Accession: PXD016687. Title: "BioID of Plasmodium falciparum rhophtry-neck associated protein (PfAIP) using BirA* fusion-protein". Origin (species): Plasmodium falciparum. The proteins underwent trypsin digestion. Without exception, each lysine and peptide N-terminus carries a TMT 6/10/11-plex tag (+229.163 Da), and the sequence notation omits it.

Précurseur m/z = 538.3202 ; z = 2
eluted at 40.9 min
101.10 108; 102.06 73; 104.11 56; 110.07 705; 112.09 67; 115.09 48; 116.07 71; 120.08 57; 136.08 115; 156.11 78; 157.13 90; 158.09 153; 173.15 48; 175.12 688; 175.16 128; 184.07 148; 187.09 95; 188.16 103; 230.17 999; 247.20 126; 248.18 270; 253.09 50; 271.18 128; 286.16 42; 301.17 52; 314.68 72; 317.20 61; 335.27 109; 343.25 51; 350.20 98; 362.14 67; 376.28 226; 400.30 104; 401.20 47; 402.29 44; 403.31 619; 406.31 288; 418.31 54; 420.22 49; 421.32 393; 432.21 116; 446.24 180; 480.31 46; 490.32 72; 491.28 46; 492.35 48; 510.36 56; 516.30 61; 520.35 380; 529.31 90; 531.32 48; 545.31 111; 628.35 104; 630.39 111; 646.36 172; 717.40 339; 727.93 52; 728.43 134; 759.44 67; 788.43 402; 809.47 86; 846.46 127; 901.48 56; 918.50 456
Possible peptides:
1) SEVTAALR: 99%
Monoisotopic mass: 1074.6236 Da
Bonds covered: 7 of 7
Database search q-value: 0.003
Source protein: Elongation factor 2 (Q9NDT2)
Position in protein: 78-85
Observed mass: 1074.626 Da
Termini: one end was not made by the enzyme
Fragment ions:
m/z 175.12: y1+
m/z 531.32: y5+
m/z 630.39: y6+
m/z 759.44: y7+
m/z 317.20: b1+
m/z 446.24: b2+
m/z 545.31: b3+
m/z 646.36: b4+
m/z 717.40: b5+
m/z 788.43: b6+
m/z 158.09: y1-NH3+
m/z 271.18: y2-NH3+
m/z 628.35: b4-H2O+
m/z 529.31: prec-H2O++
m/z 401.20: int EVTA
m/z 102.06: E immonium
m/z 112.09: R-NH3 immonium
m/z 230.17: intact tag